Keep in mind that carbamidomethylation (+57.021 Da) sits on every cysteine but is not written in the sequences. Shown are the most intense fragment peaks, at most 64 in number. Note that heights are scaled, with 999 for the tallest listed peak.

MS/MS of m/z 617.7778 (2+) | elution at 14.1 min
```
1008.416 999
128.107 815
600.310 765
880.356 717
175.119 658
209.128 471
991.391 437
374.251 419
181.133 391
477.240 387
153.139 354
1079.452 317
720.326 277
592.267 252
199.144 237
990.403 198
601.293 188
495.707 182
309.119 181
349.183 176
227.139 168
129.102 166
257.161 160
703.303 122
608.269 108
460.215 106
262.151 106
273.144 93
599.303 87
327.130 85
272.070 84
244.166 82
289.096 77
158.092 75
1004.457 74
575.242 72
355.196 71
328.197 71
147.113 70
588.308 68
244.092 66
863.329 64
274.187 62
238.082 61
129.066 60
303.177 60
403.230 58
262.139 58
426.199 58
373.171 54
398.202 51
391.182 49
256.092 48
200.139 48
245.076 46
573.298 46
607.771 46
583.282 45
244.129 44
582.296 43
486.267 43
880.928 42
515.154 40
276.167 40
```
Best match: [Acetyl]-LAQCQDQSSR, 99%
Theoretical neutral mass: 1233.5408 Da
Observed mass: 1233.541 Da
Peak annotations:
a1: 128.107
y1-NH3: 158.092
y1: 175.119
a2: 199.144
b2-H2O: 209.128
b2: 227.139
internal-QD: 244.092
y2: 262.151
internal-QC: 289.096
y3: 349.183
b3: 355.196
y4-NH3: 460.215
y4: 477.240
y8-H2O^2+: 495.707
y5-NH3: 575.242
y5: 592.267
y6-NH3: 703.303
y6: 720.326
y7-NH3: 863.329
y7: 880.356
y8-H2O: 990.403
y8-NH3: 991.391
y8: 1008.416
y9: 1079.452

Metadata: Sample species: Homo sapiens. Conditions of this sample: clinical group: histologically normal; time: adult; material: testis; extract: SDS-PAGE gel protein fractionation; method: gel fractionation, LTQ Orbitrap Elite; fraction: 13. The digest was prepared with trypsin. Method used for fragmentation: HCD.